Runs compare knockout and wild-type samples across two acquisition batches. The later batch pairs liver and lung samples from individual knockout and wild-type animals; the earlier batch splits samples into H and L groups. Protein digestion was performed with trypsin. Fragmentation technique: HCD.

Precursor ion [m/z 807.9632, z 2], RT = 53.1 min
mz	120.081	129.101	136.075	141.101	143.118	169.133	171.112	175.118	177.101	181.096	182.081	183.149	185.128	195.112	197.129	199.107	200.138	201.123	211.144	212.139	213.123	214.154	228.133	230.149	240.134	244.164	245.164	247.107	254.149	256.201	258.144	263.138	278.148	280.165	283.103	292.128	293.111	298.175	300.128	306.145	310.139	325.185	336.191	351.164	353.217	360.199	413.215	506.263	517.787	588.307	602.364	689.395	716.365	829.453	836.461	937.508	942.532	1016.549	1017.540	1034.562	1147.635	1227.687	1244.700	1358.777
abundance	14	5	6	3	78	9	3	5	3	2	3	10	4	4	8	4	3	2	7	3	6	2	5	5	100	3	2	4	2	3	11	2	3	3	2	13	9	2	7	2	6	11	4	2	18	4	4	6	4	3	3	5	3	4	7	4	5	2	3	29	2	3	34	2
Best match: (cam)-ISLPLPTFSSLNLR
Probability: 0.90
Other contenders: n/a
Molecular formula: C74H123N19O21 | Monoisotopic mass: 1613.9141 Da | Bonds covered: 10 of 13 | Measured neutral mass: 1613.912 Da
Peak labels: 120.08: F immonium, 143.12: a1, 171.11: b1, 175.12: y1, 181.10: int(PT-H2O), 183.15: int(LP-CO), 199.11: int(PT), 200.14: int(LN-CO), 201.12: int(SL), 211.14: int(LP), 228.13: int(LN), 230.15: a2, 240.13: b2-H2O, 258.14: b2, 280.17: int(SLP-H2O), 298.18: int(SLP), 353.22: b3-H2O, 517.79: y9++, 602.36: y5, 689.40: y6, 836.46: y7, 937.51: y8, 1016.55: y9-H2O, 1017.54: y9-NH3, 1034.56: y9, 1147.64: y10, 1244.70: y11